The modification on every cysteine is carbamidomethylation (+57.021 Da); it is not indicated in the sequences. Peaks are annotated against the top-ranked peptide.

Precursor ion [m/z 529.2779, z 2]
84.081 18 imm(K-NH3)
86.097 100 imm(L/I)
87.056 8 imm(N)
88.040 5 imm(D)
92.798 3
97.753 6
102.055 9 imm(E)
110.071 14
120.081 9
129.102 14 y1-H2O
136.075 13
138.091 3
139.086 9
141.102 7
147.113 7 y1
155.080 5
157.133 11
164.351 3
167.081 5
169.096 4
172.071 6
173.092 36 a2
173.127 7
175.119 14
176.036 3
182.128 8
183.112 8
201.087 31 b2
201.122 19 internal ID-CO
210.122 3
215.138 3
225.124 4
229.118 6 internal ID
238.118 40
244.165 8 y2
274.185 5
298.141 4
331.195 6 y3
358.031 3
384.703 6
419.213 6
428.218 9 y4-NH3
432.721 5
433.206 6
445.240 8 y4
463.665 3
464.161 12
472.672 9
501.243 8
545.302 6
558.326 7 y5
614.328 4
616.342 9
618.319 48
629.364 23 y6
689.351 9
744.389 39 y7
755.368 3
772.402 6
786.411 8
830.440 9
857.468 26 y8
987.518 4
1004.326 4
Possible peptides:
* AEIDAINSPK - 0.99
Formula: C45H76N12O17 | Share of listed intensity explained: 51% | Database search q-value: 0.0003 | Species: Flavobacterium johnsoniae | Neutral mass: 1056.541 Da

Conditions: The sample was obtained from Flavobacterium johnsoniae. Sample details: strain: CJ1827 (streptomycin-resistant derivative of ATCC 17061); material: cell lysate; medium: Casitone Yeast Extract (CYE); extract: anti-GFP co-immunoprecipitation after DSSO cross-linking. Digested with trypsin. The instrument in this experiment was Q Exactive Plus. Multiply charged fragments may be listed at their singly charged m/z, since the data were charge-deconvoluted.